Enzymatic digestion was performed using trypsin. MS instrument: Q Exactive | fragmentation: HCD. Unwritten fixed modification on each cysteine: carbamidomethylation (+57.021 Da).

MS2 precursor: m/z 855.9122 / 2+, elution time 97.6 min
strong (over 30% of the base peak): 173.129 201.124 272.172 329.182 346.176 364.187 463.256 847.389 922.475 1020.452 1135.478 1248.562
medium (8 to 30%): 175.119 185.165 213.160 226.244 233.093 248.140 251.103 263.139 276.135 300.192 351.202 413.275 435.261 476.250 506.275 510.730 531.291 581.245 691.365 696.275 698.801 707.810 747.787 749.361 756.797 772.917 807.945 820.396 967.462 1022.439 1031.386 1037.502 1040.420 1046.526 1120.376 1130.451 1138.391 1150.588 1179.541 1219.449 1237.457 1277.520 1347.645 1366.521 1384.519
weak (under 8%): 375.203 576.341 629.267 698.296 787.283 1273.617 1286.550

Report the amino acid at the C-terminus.
Arginine [R].

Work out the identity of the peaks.
175.12 y1 +R; 272.17 y2 +P; 581.25 y5 +AGT[Phospho]; 696.28 y6 +D; 1020.45 y9 +PNL; 510.73 y9(2+); 1135.48 y10 +D; 1248.56 y11 +L; 251.10 b2 +YS; 364.19 b3 +L; 463.26 b4 +V; 576.34 b5 +L; 691.37 b6 +D; 922.48 y9-H3PO4; 1037.50 y10-H3PO4; 1150.59 y11-H3PO4; 233.09 b2-H2O; 346.18 b3-H2O; 435.26 a4; 847.39 precursor-NH3(2+); 173.13 int SL-CO; 185.17 int LV-CO; 201.12 int SL; 213.16 int LV; 300.19 int SLV; 413.28 int SLVL

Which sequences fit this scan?
YSLVLDPNLDAGT[Phospho]PR (very high)

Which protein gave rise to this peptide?
Signal transducer, putative (DUF3550/UPF0682) (At3g03570, F4J153), residues 202 to 216 (not unique: other genes encoding it, 2).

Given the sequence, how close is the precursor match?
Calculated m/z: 855.9086; error: +4.3 ppm.

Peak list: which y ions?
y1, y2, y5, y6, y9, y10 and y11.

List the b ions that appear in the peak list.
b2, b3, b4, b5 and b6.